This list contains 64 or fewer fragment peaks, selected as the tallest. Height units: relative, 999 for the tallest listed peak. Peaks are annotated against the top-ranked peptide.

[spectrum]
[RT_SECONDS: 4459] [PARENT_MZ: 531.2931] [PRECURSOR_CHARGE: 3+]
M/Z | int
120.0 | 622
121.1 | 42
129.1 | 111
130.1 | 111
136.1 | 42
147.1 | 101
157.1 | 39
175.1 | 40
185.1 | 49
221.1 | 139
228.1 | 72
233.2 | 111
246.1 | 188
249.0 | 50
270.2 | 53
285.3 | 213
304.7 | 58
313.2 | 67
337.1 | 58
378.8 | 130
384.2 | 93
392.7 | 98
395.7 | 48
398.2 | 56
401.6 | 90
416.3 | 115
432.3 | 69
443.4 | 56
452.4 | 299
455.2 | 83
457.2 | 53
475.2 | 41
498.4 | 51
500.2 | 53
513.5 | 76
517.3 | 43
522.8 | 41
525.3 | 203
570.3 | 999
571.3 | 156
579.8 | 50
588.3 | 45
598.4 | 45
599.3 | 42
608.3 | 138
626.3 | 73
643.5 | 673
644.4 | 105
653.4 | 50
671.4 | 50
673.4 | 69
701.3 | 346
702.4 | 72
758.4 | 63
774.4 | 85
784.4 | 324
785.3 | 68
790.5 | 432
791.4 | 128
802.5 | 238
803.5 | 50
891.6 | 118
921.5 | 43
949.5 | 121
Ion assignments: 570.3 = b6, 643.5 = y6, 120.0 = imm(F), 790.5 = y7, 701.3 = b7, 784.4 = b8-H2O, 802.5 = b8, 525.3 = precursor-H2O+++, 246.1 = y2, 571.3 = b6 isotope, 608.3 = b12-H2O++, 791.4 = y7 isotope, 949.5 = b9, 891.6 = y8, 416.3 = y4, 129.1 = y1-H2O, 644.4 = y6 isotope, 147.1 = y1, 392.7 = b8-H2O++, 384.2 = b4, 401.6 = b8++, 455.2 = b5, 702.4 = b7 isotope, 785.3 = b8-H2O isotope, 270.2 = b2, 803.5 = b8 isotope, 395.7 = y7++, 475.2 = b9++
Sequence: LRGGADMTFINGIVK (99%)
Chemical formula: C70H118N20O20S
Calculated monoisotopic mass: 1590.8552 Da
Precursor error: +1.4 ppm
Share of listed intensity explained: 69%
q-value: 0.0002
Precursor neutral mass: 1590.857 Da
Order taken from the database: L1-R2, I10-N11, G12-I13

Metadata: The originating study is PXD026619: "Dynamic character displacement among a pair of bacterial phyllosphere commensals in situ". Species listed for the study: Rhizobium sp. Leaf68 and Sphingomonas sp. Leaf257. The sample was digested using trypsin. Instrument used: Orbitrap Fusion. Fragmentation used: HCD. MS2 resolution: low (0.5 m/z tolerance).